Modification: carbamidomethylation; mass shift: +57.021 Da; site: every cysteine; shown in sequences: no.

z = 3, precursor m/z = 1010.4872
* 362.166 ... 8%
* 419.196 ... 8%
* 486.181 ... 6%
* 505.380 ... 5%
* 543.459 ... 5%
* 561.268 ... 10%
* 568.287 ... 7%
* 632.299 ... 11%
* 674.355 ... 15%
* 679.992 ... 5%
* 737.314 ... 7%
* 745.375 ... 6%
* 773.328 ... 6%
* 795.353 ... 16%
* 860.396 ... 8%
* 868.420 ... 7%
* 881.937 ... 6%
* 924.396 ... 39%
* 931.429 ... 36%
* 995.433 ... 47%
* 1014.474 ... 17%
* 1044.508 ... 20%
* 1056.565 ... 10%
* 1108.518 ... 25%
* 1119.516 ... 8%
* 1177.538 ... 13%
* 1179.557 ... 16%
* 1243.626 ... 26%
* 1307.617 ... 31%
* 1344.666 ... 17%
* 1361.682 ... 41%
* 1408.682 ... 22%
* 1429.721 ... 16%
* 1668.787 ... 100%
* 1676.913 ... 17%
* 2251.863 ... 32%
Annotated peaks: 795.353 (y5); 924.396 (y6 +E); 995.433 (y7 +A); 1108.518 (y8 +L); 1179.557 (y9 +A); 1307.617 (y11 +GA); 1408.682 (y12 +T); 1668.787 (y14 +PY); 773.328 (b8); 1014.474 (b10 +LQ); 1177.538 (b11 +Y); 1361.682 (b13 +LA); 568.287 (y4-CH4SO); 860.396 (y6-CH4SO); 931.429 (y7-CH4SO); 1344.666 (y12-CH4SO); 486.181 (b5-H2O); 868.420 (b9-H2O); 419.196 (internal PYTG); 561.268 (internal PYTGAA); 674.355 (internal PATLQY)
Best hit: ETADSPATLQYLAPYTGAALAEYFM[Oxidation]YR
How sure: 0.90
Mods: oxidation on M25; Chemical formula: C138H201N31O44S; Precursor mass error: +7.7 ppm; Explained intensity: 72%; Bonds covered: 11 of 26; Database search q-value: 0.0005; Protein: ATP synthase subunit alpha, chloroplastic (atpA, P56757); Residues: 227-253; Protein's organism: Arabidopsis thaliana; Peptide ends: one end was not made by the enzyme

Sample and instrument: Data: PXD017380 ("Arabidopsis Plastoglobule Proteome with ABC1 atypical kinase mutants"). Source species: Arabidopsis thaliana. Sample conditions: strain: Col-0; time: 2.5 weeks growth; medium: soil, 16 hour photoperiod. Protein digestion was performed with trypsin. Measurements were performed with Q Exactive as the instrument.